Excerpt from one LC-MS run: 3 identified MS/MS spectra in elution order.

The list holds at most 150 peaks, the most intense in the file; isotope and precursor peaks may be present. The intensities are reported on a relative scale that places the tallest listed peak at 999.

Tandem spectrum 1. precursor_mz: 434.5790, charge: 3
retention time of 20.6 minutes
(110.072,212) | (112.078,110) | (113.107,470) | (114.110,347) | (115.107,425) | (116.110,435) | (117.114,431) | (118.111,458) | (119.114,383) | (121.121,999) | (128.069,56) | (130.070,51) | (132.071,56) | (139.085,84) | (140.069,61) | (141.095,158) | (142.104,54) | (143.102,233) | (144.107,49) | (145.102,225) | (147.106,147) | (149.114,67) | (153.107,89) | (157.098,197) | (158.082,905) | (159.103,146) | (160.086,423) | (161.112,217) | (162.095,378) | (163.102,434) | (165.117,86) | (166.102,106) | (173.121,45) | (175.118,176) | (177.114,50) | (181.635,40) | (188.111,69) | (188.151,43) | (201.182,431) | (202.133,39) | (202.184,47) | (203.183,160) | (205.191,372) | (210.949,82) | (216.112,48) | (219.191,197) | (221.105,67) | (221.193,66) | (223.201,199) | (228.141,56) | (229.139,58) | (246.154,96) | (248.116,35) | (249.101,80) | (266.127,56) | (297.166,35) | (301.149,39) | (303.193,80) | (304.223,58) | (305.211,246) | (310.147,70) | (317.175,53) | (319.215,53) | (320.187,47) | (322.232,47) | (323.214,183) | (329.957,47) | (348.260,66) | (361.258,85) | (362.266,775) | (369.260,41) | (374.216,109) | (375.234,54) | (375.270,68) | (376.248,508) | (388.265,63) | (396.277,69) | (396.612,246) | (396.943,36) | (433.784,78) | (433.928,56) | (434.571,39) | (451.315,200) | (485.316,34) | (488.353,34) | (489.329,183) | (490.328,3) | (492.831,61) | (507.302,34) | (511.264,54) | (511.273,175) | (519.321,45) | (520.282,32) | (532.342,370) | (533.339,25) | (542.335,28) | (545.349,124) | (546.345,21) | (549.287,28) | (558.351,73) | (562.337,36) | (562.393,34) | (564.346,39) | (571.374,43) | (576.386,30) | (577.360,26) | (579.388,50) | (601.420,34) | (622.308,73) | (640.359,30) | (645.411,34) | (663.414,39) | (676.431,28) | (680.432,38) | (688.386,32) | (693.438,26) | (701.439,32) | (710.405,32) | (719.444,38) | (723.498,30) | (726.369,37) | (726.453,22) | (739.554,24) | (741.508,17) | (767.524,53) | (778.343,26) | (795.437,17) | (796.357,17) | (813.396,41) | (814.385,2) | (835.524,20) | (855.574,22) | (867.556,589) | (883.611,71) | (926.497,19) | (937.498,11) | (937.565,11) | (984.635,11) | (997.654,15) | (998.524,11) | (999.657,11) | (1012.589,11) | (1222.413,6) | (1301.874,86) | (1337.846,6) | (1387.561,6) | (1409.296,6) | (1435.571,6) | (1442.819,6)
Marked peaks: y1 (175.118), y2 (246.154), y3 (374.216), y4 (511.273), y6 (726.369), y7 (813.396), b1 (376.248), b2 (489.329), y5-NH3 (622.308), y7-NH3 (796.357), b3-H2O (558.351), b7-NH3++ (520.282), a1 (348.260), H immonium (110.072), intact tag (305.211), reporter ion (113.107), reporter ion (114.110), reporter ion (115.107), reporter ion (116.110), reporter ion (117.114), reporter ion (118.111), reporter ion (119.114), reporter ion (121.121), b2 M+1 (490.328)
Candidate peptides: {"[iTRAQ8plex]-ALSSQHQAR": "90%"}
Calculated mass: 1300.7155 Da | Source protein: Endoplasmic reticulum chaperone BiP (HSPA5, P11021)

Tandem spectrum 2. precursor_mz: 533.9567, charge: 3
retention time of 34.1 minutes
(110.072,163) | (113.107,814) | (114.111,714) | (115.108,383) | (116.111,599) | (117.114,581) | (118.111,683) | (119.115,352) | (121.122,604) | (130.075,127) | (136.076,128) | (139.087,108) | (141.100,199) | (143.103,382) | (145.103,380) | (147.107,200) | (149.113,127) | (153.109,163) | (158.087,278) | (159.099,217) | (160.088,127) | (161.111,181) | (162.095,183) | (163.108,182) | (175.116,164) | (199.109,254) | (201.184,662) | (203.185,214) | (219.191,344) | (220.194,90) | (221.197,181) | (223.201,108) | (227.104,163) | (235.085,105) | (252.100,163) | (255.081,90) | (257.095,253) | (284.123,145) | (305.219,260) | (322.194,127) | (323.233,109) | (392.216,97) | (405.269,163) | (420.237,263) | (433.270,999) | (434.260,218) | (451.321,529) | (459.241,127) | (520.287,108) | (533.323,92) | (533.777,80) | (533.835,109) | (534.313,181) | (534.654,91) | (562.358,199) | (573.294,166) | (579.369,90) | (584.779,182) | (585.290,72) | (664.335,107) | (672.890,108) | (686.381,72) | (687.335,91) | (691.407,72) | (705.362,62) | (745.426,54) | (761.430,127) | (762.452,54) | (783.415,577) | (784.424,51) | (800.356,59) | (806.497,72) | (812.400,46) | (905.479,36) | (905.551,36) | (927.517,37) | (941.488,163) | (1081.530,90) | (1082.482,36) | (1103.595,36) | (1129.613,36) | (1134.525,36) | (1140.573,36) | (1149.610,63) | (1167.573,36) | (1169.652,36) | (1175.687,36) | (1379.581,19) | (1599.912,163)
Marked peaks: y1 (175.116), y3 (459.241), y4 (573.294), y5 (686.381), y6 (783.415), y6++ (392.216), y8 (941.488), y10 (1167.573), b1 (433.270), a1 (405.269), internal-PEG (284.123), H immonium (110.072), reporter ion (113.107), reporter ion (114.111), reporter ion (115.108), reporter ion (116.111), reporter ion (117.114), reporter ion (118.111), reporter ion (119.115), reporter ion (121.122), y6 M+1 (784.424)
Candidate peptides: {"[iTRAQ8plex]-QPEGTPLNHFR": "99%"}
Calculated mass: 1598.8472 Da | Source protein: Enhancer of mRNA-decapping protein 4 (EDC4, Q6P2E9)

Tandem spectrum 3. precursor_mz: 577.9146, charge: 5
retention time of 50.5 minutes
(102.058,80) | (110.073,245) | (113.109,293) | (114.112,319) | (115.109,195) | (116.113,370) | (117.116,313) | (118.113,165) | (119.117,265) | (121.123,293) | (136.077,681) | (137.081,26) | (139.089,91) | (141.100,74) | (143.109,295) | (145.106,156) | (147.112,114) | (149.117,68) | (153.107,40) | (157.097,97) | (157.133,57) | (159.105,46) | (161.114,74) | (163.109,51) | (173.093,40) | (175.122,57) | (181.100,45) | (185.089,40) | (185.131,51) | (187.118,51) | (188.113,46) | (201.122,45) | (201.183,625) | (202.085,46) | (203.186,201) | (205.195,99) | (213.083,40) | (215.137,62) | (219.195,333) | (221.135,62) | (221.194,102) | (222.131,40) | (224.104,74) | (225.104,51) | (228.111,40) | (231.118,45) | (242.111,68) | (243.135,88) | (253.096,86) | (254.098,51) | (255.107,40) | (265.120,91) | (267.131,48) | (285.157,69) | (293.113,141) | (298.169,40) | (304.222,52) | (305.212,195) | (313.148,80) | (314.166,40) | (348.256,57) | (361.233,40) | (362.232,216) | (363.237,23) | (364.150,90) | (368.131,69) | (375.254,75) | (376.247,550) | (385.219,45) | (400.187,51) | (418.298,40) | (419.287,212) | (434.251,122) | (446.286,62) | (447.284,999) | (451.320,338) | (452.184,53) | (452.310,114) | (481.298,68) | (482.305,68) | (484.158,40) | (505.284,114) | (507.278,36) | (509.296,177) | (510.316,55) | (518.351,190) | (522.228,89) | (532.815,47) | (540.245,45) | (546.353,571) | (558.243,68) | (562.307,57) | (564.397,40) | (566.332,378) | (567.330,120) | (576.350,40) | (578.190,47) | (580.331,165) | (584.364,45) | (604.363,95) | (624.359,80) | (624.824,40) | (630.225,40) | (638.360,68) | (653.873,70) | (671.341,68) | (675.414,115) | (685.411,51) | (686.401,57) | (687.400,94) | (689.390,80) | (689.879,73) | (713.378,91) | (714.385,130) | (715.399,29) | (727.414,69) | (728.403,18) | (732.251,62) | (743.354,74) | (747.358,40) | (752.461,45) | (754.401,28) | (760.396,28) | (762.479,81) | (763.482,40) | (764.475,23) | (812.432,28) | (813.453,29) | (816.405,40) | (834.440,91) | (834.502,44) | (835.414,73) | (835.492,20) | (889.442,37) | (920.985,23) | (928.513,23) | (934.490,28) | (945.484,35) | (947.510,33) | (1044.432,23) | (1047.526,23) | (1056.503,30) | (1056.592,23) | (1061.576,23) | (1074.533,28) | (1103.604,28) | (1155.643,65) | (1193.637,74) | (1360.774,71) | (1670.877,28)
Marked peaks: y1 (451.320), y7 (1193.637), y8++ (653.873), y9++ (689.390), b1 (376.247), b2 (447.284), b3 (546.353), b10 (1103.604), y5-NH3 (934.490), a1 (348.256), a2 (419.287), a3 (518.351), internal-PSG-H2O (224.104), internal-PSG (242.111), internal-PSGA (313.148), internal-YEA (364.150), internal-LRD (385.219), Y immonium (136.077), intact tag (305.212), reporter ion (113.109), reporter ion (114.112), reporter ion (115.109), reporter ion (116.113), reporter ion (117.116), reporter ion (118.113), reporter ion (119.117), Y immonium M+1 (137.081)
Candidate peptides: {"[iTRAQ8plex]-AAVPSGASTGIYEALELRDNDK[iTRAQ8plex]": "90%"}
Calculated mass: 2884.5392 Da | Source protein: Alpha-enolase (ENO1, P06733)

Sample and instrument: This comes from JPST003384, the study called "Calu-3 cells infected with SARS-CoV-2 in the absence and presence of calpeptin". organism=Homo sapiens. Digestion of the proteins employed trypsin. For these measurements the instrument was TripleTOF 5600.